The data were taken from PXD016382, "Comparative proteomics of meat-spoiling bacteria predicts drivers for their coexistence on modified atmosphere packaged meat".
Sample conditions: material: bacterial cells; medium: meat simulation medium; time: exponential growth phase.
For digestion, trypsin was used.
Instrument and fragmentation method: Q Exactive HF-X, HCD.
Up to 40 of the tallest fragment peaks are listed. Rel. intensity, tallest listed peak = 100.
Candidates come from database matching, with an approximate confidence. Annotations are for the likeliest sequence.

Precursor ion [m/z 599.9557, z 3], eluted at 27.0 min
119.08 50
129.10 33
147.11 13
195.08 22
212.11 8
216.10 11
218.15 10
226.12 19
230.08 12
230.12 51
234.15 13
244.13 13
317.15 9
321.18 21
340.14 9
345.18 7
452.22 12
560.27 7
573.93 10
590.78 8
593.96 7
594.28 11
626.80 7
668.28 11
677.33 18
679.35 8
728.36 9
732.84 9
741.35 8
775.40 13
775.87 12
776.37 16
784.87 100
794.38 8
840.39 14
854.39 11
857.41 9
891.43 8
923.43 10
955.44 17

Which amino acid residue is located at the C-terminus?
Lysine (K).

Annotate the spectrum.
  147.11 y1
  234.15 y2
  321.18 y3
  452.22 y4
  679.35 y6
  794.38 y7
  923.43 y8
  626.80 y11^2
  677.33 y12^2
  741.35 y13^2
  784.87 y14^2
  230.12 b2
  317.15 b3
  129.10 y1-H2O
  776.37 y7-H2O
  732.84 y13-NH3^2
  775.87 y14-H2O^2
  840.39 y15-NH3^2
  212.11 b2-H2O
  593.96 precursor-H2O^3
  594.28 precursor-NH3^3
  216.10 internal QS
  230.08 internal DN

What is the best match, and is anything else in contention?
TQSQTSNKEDNLMSSK
Assignment confidence: 99%
Another precursor seems to contribute: DKTSVGM(ox)MDAK [z=2] - y2 218.15, b2 244.13, b3 345.18, y6 668.28, y8 854.39, y9 955.44